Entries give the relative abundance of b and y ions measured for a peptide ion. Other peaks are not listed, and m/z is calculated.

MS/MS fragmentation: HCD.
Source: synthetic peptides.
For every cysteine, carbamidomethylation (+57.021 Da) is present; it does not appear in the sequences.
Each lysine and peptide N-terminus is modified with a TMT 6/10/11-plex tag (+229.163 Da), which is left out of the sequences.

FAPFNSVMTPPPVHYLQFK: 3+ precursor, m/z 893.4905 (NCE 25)
532.808 1 y6(2+)
679.395 1 y9(2+)
727.922 16 y10(2+)
764.487 1 y4
778.445 1 y11(2+)
876.461 2 b14(2+)
893.500 100 y13(2+)
927.550 1 y5
957.992 1 b15(2+)
992.540 1 b7
1123.581 1 b8
1224.628 6 b9
1260.730 1 y8
1357.783 2 y9
1454.836 2 y10

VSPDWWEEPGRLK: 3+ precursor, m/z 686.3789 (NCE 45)
329.239 47 b1
376.276 76 y1
400.271 48 y5(2+)
416.271 40 b2
464.793 7 y6(2+)
489.360 29 y2
529.314 7 y7(2+)
628.350 100 b4
715.393 14 y9(2+)
799.535 32 y5
814.430 26 b5
821.433 9 y11(2+)
928.578 12 y6
1000.509 12 b6
1057.620 9 y7
1129.552 7 b7
1243.700 12 y8

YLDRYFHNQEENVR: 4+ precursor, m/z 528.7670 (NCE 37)
175.119 62 y1
274.187 16 y2
388.230 39 y3
389.226 18 b4(2+)
393.234 9 b1
408.884 10 b7(3+)
446.898 46 b8(3+)
470.758 17 b5(2+)
489.584 18 b9(3+)
506.318 7 b2
517.273 58 y4
532.598 9 b10(3+)
544.292 87 b6(2+)
612.822 100 b7(2+)
621.345 47 b3
646.315 67 y5
669.843 39 b8(2+)
774.374 23 y6
888.417 9 y7

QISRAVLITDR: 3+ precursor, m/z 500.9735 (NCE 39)
175.119 100 y1
290.146 5 y2
357.727 16 b4(2+)
358.229 25 b1
391.194 13 y3
393.245 3 b5(2+)
442.779 9 b6(2+)
471.313 13 b2
499.321 28 b7(2+)
504.278 21 y4
555.863 15 b8(2+)
558.345 9 b3
572.346 4 y10(2+)
606.387 9 b9(2+)
617.362 25 y5
663.901 44 b10(2+)
716.430 9 y6
787.467 13 y7

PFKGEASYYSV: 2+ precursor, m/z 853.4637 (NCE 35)
118.086 2 y1
205.118 13 y2
368.182 3 y3
474.291 6 b2
509.310 39 b5(2+)
544.829 31 b6(2+)
588.345 100 b7(2+)
669.877 72 b8(2+)
751.408 37 b9(2+)
794.924 18 b10(2+)
831.549 3 b3
888.571 1 b4
1017.613 5 b5
1088.651 4 b6
1175.682 7 b7
1232.636 2 y9
1338.746 4 b8
1379.704 1 y10

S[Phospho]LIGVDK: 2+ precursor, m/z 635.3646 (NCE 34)
376.276 100 y1
397.169 38 b1
491.303 30 y2
510.253 4 b2
590.371 13 y3
623.337 21 b3
647.393 78 y4
680.358 4 b4
760.477 31 y5
779.427 5 b5
873.561 23 y6
894.453 9 b6

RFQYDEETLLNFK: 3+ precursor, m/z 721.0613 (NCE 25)
319.197 4 y3(2+)
375.739 7 y4(2+)
376.276 36 y1
432.281 2 y5(2+)
470.248 63 b5(2+)
523.344 44 y2
534.769 10 b6(2+)
599.291 19 b7(2+)
637.387 99 y3
649.814 49 b8(2+)
706.356 100 b9(2+)
750.471 53 y4
762.898 96 b10(2+)
819.920 50 b11(2+)
863.555 10 y5
893.454 21 b12(2+)
964.603 7 y6
1093.646 4 y7
1197.574 4 b7
1222.688 19 y8